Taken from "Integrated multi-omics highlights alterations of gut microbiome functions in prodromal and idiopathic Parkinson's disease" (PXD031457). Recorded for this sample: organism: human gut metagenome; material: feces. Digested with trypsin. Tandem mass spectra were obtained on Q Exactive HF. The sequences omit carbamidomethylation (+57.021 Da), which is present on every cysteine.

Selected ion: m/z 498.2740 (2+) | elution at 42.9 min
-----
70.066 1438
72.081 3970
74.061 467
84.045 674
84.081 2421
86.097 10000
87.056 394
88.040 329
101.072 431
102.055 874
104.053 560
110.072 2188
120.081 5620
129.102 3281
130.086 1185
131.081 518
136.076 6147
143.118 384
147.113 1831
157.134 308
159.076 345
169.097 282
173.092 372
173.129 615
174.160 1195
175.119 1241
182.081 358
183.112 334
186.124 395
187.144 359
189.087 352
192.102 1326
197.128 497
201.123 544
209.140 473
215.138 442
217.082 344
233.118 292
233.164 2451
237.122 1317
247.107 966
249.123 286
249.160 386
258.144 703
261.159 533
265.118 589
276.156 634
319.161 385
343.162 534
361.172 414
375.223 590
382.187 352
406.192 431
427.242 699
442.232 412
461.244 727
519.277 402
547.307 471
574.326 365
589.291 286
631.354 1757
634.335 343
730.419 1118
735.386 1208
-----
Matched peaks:
147.11 y1
276.16 y2
375.22 y3
547.31 y5
634.34 y6
735.39 y7
261.16 b2
129.10 y1-H2O
130.09 y1-NH3
258.14 y2-H2O
233.16 a2
173.09 TA internal
189.09 TS internal
249.12 FT internal
361.17 TSTA internal
72.08 immonium V
74.06 immonium T
84.05 immonium E-H2O
84.08 immonium K-NH3
86.10 immonium L/I
102.06 immonium E
120.08 immonium F
Top hit: LFTSTAVEK
How sure: high
Modifications: none
Calculated mass: 994.5335 Da
Bonds covered: 6 of 8
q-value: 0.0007
Precursor neutral mass: 994.533 Da
Order taken from the database: L1-F2, T5-A6